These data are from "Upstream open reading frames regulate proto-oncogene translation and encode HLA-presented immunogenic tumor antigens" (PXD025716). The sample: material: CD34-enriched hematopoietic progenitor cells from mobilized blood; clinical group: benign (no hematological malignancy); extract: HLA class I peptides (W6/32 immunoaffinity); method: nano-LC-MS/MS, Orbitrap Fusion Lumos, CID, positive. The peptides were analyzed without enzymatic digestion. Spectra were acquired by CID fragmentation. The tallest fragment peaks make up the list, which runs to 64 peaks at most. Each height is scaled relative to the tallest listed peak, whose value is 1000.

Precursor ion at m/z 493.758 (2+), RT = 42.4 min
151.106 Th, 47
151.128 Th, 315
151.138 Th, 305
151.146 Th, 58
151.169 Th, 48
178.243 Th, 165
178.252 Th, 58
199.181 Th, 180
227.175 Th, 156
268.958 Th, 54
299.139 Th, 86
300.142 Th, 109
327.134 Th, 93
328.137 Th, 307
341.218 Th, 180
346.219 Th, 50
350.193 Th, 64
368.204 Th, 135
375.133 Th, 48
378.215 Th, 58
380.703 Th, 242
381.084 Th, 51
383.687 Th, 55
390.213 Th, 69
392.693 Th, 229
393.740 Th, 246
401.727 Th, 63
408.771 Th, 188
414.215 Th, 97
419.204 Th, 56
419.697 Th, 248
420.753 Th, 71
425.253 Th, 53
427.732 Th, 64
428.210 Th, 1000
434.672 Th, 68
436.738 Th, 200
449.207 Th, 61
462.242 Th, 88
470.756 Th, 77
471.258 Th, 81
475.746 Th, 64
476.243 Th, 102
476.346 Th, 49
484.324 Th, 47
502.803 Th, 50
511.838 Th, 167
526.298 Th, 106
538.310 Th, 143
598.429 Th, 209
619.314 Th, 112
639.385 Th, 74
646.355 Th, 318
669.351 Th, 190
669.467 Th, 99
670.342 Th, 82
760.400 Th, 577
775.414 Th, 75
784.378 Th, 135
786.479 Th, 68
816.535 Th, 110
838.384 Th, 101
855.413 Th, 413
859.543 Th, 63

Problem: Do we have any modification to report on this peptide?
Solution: Negative.

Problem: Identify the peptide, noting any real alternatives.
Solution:
#1 NPRIGMDAL (very strong, 99%)

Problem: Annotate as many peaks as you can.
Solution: b8^2 = 428.210, b8 = 855.413, b8-NH3^2 = 419.697, b7^2 = 392.693, y8^2 = 436.738, b6 = 669.351, b5 = 538.310, b3 = 368.204, b7 = 784.378, y6 = 619.314, b8-NH3 = 838.384, y7 = 775.414, b3-H2O = 350.193, y8-H2O^2 = 427.732, y4 = 449.207, b8-H2O^2 = 419.204, b7-H2O^2 = 383.687, int(GMDA) = 375.133

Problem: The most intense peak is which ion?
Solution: It is b8^2 at m/z 428.210: the first 8 residues (NPRIGMDA), charge 2+.

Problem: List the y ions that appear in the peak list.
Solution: y4, y6, y7 and y8.

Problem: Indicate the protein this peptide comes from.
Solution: Pre-mRNA-splicing factor ATP-dependent RNA helicase PRP16 (DHX38, Q92620), residues 832 to 840.

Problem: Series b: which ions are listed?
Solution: b3, b5, b6, b7 and b8.